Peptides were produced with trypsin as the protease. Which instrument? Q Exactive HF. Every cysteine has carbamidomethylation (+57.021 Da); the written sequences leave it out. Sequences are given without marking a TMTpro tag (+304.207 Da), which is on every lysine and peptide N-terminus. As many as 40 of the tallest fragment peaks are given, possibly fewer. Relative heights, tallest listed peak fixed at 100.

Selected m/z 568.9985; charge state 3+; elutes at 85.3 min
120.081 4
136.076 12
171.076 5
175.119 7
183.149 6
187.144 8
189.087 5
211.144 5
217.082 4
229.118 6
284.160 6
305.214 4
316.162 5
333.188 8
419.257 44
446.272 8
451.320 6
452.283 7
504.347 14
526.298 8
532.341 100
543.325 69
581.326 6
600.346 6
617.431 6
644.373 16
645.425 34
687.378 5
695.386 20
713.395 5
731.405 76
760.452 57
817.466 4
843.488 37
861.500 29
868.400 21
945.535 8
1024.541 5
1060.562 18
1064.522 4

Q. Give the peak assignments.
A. y1 +R = 175.119, y3 +TG = 333.188, y4 +L = 446.272, y5 +P = 543.325, y6 +T = 644.373, y7 +S = 731.405, y9 +TL = 945.535, y10 +D = 1060.562, b1 +N = 419.257, b2 +L = 532.341, b3 +I = 645.425, b4 +D = 760.452, b5 +T = 861.500, y3-17 = 316.162, y5-17 = 526.298, y7-18 = 713.395, b5-18 = 843.488, a2 = 504.347, a3 = 617.431, ST-18 internal = 171.076, PL-28 internal = 183.149, ST internal = 189.087, PL internal = 211.144, DT internal = 217.082, ID internal = 229.118, whole tag = 305.214

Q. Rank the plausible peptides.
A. NLIDTLSTPLTGR (confidence 0.99)

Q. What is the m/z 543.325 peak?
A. What appears at m/z 543.325 is y5, namely the last 5 residues (PLTGR), charge 1+.

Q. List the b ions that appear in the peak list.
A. b1, b2, b3, b4 and b5.

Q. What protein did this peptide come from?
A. ARFGEF family member 3 (Arfgef3, A0A8I5ZMK5), residues 867 to 879; number of other genes with the same peptide: 1.

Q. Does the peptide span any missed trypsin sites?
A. Count: 0.